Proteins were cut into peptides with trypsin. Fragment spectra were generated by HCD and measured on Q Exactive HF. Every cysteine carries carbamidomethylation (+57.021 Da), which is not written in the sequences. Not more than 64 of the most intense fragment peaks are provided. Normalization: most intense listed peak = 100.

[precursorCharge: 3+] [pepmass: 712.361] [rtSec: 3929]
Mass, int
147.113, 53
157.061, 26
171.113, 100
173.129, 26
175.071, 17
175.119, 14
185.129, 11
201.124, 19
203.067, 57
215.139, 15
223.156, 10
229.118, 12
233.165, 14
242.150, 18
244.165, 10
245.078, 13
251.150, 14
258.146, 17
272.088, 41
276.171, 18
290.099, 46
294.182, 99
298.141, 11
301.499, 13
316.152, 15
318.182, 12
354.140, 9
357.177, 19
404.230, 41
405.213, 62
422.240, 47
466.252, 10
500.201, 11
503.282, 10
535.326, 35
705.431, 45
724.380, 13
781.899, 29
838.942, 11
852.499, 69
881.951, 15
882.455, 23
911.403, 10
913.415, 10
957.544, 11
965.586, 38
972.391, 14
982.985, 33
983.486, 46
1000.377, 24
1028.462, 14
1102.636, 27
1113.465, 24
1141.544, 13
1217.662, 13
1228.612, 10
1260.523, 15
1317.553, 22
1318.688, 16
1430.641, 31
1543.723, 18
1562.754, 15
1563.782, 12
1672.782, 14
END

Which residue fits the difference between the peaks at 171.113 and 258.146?
They sit 87.033 apart, and that matches serine (S) (residue mass 87.032).

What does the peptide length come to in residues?
19 residues in total.

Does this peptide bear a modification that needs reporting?
No, nothing to report.

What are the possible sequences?
  GISDSLDETDHLFGLIQFK, secure, 99%

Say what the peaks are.
y1 147.113
b2 171.113
IS-CO internal 173.129
SD-CO internal 175.071
IS internal 201.124
SD internal 203.067
HL-CO internal 223.156
LD internal 229.118
IQ internal 242.150
DE internal 245.078
HL internal 251.150
b3 258.146
SDS-H2O internal 272.088
y2-H2O 276.171
SDS internal 290.099
y2 294.182
ISD-H2O internal 298.141
ISD internal 316.152
LFG internal 318.182
TDH internal 354.140
y3-H2O 404.230
y3-NH3 405.213
y3 422.240
y4 535.326
y6 705.431
y12++ 724.380
y13++ 781.899
y7 852.499
y15++ 881.951
y15++ isotope 882.455
y8 965.586
y17++ 982.985
y17++ isotope 983.486
y9 1102.636
y10 1217.662
b13 1430.641

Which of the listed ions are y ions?
y1, y2, y3, y4, y6, y7, y8, y9, y10, y12, y13, y15 and y17.

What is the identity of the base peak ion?
The identity of the m/z 171.113 peak is b2: the first 2 residues (GI), charge 1+.

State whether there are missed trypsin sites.
There are none.

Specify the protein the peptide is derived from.
Aminoacyltransferase (OGH68_18515, A0ABY6I980), residues 321 to 339.